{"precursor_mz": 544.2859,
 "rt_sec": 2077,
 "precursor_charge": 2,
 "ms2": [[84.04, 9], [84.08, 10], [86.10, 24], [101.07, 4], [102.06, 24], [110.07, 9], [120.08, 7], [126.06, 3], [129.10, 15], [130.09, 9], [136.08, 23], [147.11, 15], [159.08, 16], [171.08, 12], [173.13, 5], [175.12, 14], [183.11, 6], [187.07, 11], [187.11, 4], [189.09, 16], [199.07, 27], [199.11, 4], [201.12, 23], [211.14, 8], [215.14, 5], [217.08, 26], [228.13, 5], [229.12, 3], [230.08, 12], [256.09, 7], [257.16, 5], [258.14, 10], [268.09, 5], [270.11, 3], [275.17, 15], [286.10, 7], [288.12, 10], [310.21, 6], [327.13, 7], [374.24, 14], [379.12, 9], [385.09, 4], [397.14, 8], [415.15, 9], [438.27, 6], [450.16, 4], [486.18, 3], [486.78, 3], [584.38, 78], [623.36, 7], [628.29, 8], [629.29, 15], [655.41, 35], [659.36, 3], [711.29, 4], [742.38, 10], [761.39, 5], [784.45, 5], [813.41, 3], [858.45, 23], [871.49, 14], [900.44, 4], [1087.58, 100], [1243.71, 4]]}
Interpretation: ESSEAPLVQK (confidence 99%)
Chemical formula: C46H78N12O18
Monoisotopic mass: 1086.5557 Da
Share of listed intensity explained: 51%
Bond coverage: 7 of 9
Protein match: Nesprin-2 (SYNE2, Q8WXH0)
Location: 2105-2114
Species: Homo sapiens
Observed mass: 1086.557 Da
Residues whose order the peaks leave open: E1-S2, P6-L7
Marked peaks:
- immonium E-H2O, 84.04
- immonium K-NH3, 84.08
- immonium L/I, 86.10
- immonium Q, 101.07
- a1, 102.06
- y1-H2O, 129.10
- y1-NH3, 130.09
- y1, 147.11
- a2, 189.09
- b2-H2O, 199.07
- int(PL), 211.14
- b2, 217.08
- int(VQ), 228.13
- y2-H2O, 257.16
- y2-NH3, 258.14
- int(SEA-H2O), 270.11
- y2, 275.17
- b3-H2O, 286.10
- int(SEA), 288.12
- int(PLV), 310.21
- y3, 374.24
- b4-H2O, 415.15
- int(PLVQ), 438.27
- b5-H2O, 486.18
- y5, 584.38
- y6, 655.41
- y7, 784.45
- y8, 871.49

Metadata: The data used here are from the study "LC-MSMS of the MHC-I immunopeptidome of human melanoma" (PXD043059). Sample from Homo sapiens. Sample details: extract: MHC class I immunoprecipitated peptides. Measurement was carried out with no protease digestion. The instrument was orbitrap.